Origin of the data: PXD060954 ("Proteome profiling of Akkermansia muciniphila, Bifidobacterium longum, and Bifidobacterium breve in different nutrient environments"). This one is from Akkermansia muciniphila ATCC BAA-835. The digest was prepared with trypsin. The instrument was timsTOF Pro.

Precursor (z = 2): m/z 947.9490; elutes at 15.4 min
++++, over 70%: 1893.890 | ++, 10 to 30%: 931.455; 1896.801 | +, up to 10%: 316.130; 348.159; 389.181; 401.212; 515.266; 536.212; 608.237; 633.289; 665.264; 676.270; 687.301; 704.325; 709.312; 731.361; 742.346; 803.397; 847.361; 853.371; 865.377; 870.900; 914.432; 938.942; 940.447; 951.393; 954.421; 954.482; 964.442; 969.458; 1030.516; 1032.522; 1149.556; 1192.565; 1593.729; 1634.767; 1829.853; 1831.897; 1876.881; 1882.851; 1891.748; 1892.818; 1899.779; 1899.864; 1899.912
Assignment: M[Oxidation]IQM[Oxidation]ESLVQVADNTGAR
Est. probability: 99%
Modified residues: oxidation on M1 and oxidation on M4 | Formula: C76H131N23O29S2 | Calculated monoisotopic mass: 1893.8924 Da | Intensity explained: 27% | Bonds covered: 9 of 16 | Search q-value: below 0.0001 | Species: Akkermansia muciniphila | Residues whose order the peaks leave open: M1-I2, S6-L7, D12-R17
Marked peaks: y9 at 931.455; y7 at 704.325; parent-H2O++ at 938.942; b8 at 964.442; y8 at 803.397; y15 at 1634.767; b7 at 865.377; b5 at 665.264; y6 at 633.289; b3 at 389.181; b4 at 536.212; y10 at 1030.516; y7-NH3 at 687.301; y9-NH3 at 914.432; b7-H2O at 847.361